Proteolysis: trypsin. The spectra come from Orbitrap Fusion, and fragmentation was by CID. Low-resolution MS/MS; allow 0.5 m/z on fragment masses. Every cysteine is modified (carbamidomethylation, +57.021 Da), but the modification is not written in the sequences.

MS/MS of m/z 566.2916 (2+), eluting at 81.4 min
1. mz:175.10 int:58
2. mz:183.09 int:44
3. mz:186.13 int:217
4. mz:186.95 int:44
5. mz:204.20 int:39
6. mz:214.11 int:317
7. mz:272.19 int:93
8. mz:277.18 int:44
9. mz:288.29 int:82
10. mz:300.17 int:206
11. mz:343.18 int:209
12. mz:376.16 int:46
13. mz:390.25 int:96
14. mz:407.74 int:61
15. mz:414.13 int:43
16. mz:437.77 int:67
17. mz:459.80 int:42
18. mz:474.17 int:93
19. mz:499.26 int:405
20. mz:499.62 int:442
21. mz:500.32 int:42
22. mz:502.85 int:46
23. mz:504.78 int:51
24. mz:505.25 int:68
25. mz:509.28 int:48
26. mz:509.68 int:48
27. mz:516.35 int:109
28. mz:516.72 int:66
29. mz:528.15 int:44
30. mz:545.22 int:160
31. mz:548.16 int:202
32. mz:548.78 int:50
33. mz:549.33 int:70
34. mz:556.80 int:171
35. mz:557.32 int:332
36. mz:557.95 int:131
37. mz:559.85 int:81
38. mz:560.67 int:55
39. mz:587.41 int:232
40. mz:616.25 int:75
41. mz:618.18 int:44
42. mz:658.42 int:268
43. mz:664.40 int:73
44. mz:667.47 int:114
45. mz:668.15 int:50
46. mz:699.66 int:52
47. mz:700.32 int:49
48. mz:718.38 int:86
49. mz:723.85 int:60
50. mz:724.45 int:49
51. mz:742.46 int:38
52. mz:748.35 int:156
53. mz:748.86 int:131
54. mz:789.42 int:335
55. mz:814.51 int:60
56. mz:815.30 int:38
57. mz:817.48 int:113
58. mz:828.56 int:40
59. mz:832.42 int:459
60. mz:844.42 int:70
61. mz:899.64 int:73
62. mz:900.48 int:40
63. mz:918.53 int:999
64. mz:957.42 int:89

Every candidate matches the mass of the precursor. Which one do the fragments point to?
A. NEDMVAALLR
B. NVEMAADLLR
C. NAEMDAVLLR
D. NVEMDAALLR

Answer: B
Ion types: b and y; matched: 6 for A, 16 for B, 9 for C and 13 for D.

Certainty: high, 99%
Annotation:
mz,ion
175.10,y1
186.13,a2
214.11,b2
288.29,y2
343.18,b3
459.80,y8^2
474.17,b4
499.26,y4-NH3
509.28,y9^2
516.35,y4
528.15,b5-NH3
545.22,b5
557.32,parent-H2O^2
587.41,y5
616.25,b6
658.42,y6
789.42,y7
844.42,b8
918.53,y8
957.42,b9